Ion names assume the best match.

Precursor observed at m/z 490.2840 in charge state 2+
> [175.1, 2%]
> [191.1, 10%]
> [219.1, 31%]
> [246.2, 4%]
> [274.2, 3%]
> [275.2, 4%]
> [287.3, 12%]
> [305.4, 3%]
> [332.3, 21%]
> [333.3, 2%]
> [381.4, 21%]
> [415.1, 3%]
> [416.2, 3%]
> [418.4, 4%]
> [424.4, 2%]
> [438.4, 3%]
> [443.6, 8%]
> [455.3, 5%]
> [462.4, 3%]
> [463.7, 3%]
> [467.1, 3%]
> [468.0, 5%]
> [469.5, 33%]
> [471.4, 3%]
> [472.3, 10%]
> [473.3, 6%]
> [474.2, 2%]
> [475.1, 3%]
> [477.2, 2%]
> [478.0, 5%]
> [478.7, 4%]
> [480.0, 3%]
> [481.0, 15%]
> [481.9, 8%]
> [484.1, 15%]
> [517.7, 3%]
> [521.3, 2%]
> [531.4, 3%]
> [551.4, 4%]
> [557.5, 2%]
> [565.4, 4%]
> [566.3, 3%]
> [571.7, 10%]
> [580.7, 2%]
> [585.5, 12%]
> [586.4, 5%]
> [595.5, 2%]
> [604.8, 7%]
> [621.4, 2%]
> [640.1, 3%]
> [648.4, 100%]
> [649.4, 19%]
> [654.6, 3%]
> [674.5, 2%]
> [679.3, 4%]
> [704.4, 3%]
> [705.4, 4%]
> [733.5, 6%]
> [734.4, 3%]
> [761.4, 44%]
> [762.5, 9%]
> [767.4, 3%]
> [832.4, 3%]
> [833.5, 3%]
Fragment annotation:
191.1,a2
219.1,b2
275.2,y2
332.3,b3
381.4,y6^2+
551.4,y4
648.4,y5
649.4,y5 iso1
705.4,b6
761.4,y6
762.5,y6 iso1
832.4,y7
833.5,b7
Proposed sequence: FALPYLQK, 0.99
Modified residues: none | Formula: C49H74N10O11 | Share of listed intensity explained: 51% | Cleavages seen: 6 of 7 | Precursor neutral mass: 978.553 Da | Order not fixed by the main ion series: Y5-L6

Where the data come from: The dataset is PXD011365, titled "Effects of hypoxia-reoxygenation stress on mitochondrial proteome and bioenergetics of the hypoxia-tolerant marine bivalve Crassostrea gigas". Material from Magallana gigas was analysed. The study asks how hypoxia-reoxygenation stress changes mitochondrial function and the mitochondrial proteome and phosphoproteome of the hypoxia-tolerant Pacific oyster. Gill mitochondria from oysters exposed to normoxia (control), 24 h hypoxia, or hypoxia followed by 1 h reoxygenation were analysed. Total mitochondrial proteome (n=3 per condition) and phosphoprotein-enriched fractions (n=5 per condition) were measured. Digestion enzyme: trypsin. Fragments were measured at unit resolution, so match them within 0.5 m/z.